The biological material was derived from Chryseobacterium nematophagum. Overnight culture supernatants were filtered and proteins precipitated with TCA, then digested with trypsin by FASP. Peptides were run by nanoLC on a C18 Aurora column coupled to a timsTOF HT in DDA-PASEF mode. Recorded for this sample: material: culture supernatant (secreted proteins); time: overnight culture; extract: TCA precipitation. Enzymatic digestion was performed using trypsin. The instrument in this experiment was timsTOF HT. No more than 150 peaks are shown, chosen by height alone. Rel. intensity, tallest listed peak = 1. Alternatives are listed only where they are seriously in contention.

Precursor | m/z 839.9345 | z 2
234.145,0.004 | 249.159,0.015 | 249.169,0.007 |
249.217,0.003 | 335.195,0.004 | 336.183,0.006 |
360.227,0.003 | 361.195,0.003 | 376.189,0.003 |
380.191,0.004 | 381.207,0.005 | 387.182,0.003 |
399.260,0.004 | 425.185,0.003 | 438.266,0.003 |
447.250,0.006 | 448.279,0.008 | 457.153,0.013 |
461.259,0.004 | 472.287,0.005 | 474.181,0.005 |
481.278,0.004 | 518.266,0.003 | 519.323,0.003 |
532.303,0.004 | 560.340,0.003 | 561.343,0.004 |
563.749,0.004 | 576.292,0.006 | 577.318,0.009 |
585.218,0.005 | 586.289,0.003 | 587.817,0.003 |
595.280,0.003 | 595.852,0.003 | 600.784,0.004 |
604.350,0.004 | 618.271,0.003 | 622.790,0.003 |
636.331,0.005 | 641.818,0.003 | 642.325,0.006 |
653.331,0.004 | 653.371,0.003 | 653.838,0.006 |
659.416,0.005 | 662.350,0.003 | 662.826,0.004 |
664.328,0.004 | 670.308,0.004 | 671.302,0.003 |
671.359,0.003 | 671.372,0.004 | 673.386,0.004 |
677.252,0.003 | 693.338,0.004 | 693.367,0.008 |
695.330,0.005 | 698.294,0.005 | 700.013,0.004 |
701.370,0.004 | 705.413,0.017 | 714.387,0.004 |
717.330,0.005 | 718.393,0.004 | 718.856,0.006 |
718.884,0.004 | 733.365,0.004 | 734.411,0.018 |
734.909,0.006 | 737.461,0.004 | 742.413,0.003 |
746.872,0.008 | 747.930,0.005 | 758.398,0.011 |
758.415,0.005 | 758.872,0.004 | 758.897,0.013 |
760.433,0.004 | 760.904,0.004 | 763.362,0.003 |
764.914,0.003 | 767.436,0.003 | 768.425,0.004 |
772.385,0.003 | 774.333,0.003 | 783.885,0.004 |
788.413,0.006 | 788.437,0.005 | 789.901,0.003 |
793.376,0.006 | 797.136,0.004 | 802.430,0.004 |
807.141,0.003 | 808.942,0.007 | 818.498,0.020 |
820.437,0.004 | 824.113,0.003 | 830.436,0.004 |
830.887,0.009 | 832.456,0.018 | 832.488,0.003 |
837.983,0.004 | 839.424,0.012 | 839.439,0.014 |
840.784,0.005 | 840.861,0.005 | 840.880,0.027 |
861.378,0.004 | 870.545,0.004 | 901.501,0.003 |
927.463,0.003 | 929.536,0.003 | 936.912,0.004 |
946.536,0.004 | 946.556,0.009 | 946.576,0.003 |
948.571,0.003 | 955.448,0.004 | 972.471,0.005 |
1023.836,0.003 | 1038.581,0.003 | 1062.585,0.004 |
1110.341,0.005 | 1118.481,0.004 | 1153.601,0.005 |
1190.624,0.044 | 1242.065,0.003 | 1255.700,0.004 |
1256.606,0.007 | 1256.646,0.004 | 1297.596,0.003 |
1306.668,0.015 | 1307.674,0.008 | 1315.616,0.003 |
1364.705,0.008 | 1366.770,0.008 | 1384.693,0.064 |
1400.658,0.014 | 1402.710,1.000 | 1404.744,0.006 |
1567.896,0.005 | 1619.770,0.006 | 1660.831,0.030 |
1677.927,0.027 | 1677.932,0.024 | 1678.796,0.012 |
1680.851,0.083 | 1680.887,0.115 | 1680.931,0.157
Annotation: y2 +SK (234.145); y3 +T (335.195); y4 +L (448.279); y5 +E (577.318); y6 +K (705.413); y7 +L (818.498); y8 +Q (946.556); y10 +ED (1190.624); y11²⁺ +D (653.331); y12 +P (1402.710); y13²⁺ +I (758.398); b5 (618.271); y8-NH3 (929.536); y12-H2O (1384.693); y12-NH3²⁺ (693.338); b11-NH3²⁺ (664.328); a2 (249.159); int PDED (457.153); int PDEDQ (585.218); int PDEDQL (698.294); y11²⁺+i (653.838); y13²⁺+i (758.897)
What it could be:
1. YIPDEDQLKELTSK [0.90]
Monoisotopic mass: 1677.8461 Da
Precursor error: +5.0 ppm
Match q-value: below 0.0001
Neutral mass: 1677.854 Da
Order taken from the database: S13-K14